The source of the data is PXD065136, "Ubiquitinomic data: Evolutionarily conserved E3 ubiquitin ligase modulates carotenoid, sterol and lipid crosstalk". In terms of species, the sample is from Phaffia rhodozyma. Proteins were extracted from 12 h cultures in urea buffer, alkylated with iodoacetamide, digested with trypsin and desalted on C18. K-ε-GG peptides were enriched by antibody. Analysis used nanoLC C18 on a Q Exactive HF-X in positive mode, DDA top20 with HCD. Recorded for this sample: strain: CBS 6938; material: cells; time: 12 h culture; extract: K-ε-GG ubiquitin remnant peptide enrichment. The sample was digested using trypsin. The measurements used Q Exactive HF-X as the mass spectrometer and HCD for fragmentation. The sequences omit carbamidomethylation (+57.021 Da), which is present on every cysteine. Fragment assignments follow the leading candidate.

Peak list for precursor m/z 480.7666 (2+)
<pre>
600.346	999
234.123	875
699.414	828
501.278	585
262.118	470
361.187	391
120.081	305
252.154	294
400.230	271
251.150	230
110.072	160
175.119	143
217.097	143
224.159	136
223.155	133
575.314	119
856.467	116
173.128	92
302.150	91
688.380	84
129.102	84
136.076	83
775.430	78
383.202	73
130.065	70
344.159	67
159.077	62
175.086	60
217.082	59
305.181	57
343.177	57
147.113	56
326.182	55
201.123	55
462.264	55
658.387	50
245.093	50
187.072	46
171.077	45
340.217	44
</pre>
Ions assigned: 175.119 y(1)+ +R; 400.230 y(4)+ +GPA; 501.278 y(5)+ +T; 600.346 y(6)+ +V; 699.414 y(7)+ +V; 262.118 b(2)+ +NF; 361.187 b(3)+ +V; 326.182 y(3)-NH3+; 383.202 y(4)-NH3+; 245.093 b(2)-NH3+; 343.177 b(3)-H2O+; 344.159 b(3)-NH3+; 234.123 a(2)+; 159.077 int. TG; 173.128 int. VT-CO; 201.123 int. VT; 120.081 immonium F
Best match: NFVVTGPAR
Confidence in the match: very strong
Other candidates: none
Modified residues: none
Molecular formula: C43H69N13O12
Calculated mass: 959.5189 Da
Intensity explained: 70%
Bond coverage: 5 of 8
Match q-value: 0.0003
Protein: Fatty acid synthase complex subunit beta (A0A0F7SU12)
Location: 410-418
Measured neutral mass: 959.519 Da
Order taken from the database: N1-F2, G6-A8